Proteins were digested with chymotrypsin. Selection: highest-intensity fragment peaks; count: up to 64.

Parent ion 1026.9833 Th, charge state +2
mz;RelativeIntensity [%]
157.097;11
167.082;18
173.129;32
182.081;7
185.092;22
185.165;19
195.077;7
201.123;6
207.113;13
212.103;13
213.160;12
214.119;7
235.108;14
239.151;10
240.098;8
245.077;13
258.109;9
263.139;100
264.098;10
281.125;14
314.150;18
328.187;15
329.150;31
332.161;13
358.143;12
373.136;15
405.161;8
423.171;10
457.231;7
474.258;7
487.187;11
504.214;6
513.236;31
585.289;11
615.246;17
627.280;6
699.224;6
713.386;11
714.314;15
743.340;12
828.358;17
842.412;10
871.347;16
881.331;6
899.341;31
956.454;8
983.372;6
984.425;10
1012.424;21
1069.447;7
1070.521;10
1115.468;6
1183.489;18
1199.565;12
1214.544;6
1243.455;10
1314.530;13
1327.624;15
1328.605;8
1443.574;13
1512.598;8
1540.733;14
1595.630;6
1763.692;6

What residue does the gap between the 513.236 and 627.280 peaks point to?
The distance between the peaks is 114.044, which fits the residue mass of asparagine (N), 114.043.

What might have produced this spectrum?
#1 VLDEQKPMEEQVNPSFY, probability 0.99

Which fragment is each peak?
y1 182.081 | a2 185.165 | b2 213.160 | int(PSF-18) 314.150 | b3 328.187 | y2 329.150 | int(PSF) 332.161 | int(PME) 358.143 | int(DEQ) 373.136 | b4 457.231 | int(PMEE) 487.187 | y4 513.236 | b5 585.289 | int(PMEEQ) 615.246 | y5 627.280 | b6 713.386 | int(PMEEQV) 714.314 | b9 1070.521 | b10 1199.565 | b11 1327.624 | b13 1540.733

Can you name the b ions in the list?
b2, b3, b4, b5, b6, b9, b10, b11 and b13.

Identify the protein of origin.
Glutamate dehydrogenase (gdh-1, Q23621), residues 28 to 44.

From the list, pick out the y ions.
y1, y2, y4 and y5.

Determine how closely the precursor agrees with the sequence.
The error is +0.5 ppm, given a calculated m/z of 1026.9828.